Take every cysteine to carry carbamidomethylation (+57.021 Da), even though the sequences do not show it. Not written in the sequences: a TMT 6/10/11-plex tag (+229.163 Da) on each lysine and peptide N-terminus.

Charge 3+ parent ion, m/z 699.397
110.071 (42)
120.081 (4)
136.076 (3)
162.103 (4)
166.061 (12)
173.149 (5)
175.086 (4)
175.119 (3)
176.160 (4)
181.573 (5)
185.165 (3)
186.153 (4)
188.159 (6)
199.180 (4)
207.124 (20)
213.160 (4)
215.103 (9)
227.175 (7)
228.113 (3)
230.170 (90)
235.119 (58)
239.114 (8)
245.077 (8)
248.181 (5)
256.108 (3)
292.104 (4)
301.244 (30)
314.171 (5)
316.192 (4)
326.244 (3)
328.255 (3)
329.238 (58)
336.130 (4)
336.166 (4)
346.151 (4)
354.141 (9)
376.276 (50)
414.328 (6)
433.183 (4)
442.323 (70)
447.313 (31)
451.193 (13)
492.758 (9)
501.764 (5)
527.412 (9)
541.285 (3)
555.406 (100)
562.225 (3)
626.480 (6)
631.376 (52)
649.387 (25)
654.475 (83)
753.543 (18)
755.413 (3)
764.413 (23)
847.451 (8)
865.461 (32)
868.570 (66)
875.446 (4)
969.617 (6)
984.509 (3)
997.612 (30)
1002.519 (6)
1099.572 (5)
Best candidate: VLLVVDEPHTDW[+15.9949]AK
Match confidence: probable, 90%
Modifications: oxidation on W12; Formula: C91[13C]8H156N20[15N]2O27; Bond coverage: 13 of 13; From protein: Synapsin-2 (Syn2, Q64332); Position in protein: 116-129; Protein's organism: Mus musculus; Measured neutral mass: 2095.169 Da
Annotation:
110.071 (42) "imm(H)"
120.081 (4) "n/a"
136.076 (3) "n/a"
162.103 (4) "n/a"
166.061 (12) "n/a"
173.149 (5) "n/a"
175.086 (4) "n/a"
175.119 (3) "n/a"
176.160 (4) "n/a"
181.573 (5) "n/a"
185.165 (3) "internal LV-CO"
186.153 (4) "n/a"
188.159 (6) "n/a"
199.180 (4) "internal LL-CO"
207.124 (20) "internal PH-CO"
213.160 (4) "internal LV"
215.103 (9) "internal VD"
227.175 (7) "internal LL"
228.113 (3) "n/a"
230.170 (90) "cleaved tag"
235.119 (58) "internal PH"
239.114 (8) "internal HT"
245.077 (8) "internal DE"
248.181 (5) "n/a"
256.108 (3) "n/a"
292.104 (4) "n/a"
301.244 (30) "a1"
314.171 (5) "internal VVD"
316.192 (4) "n/a"
326.244 (3) "internal LLV"
328.255 (3) "n/a"
329.238 (58) "b1"
336.130 (4) "internal HTD-H2O"
336.166 (4) "internal PHT"
346.151 (4) "n/a"
354.141 (9) "internal HTD"
376.276 (50) "y1"
414.328 (6) "a2"
433.183 (4) "n/a"
442.323 (70) "b2"
447.313 (31) "y2"
451.193 (13) "internal PHTD"
492.758 (9) "y6-H2O 2+"
501.764 (5) "y6 2+"
527.412 (9) "a3"
541.285 (3) "y7-H2O 2+"
555.406 (100) "b3"
562.225 (3) "n/a"
626.480 (6) "a4"
631.376 (52) "y3-H2O"
649.387 (25) "y3"
654.475 (83) "b4"
753.543 (18) "b5"
755.413 (3) "n/a"
764.413 (23) "y4"
847.451 (8) "y5-H2O"
865.461 (32) "y5"
868.570 (66) "b6"
875.446 (4) "n/a"
969.617 (6) "a7"
984.509 (3) "y6-H2O"
997.612 (30) "b7"
1002.519 (6) "y6"
1099.572 (5) "y7"

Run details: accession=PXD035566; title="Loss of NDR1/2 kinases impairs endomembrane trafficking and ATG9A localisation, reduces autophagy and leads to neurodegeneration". Biological source: Mus musculus. Experimental condition: strain: C57BL/6J background; material: hippocampus; time: postnatal day 20; extract: total proteome (phospho-enrichment flow-through), high-pH reversed-phase fraction; tmt mix: 5 control and 5 Ndr1/2 double knockout hippocampi; fraction: high-pH fraction 4. Digestion enzyme: trypsin. Mass spectrometer: Orbitrap Eclipse. Fragmentation method: HCD.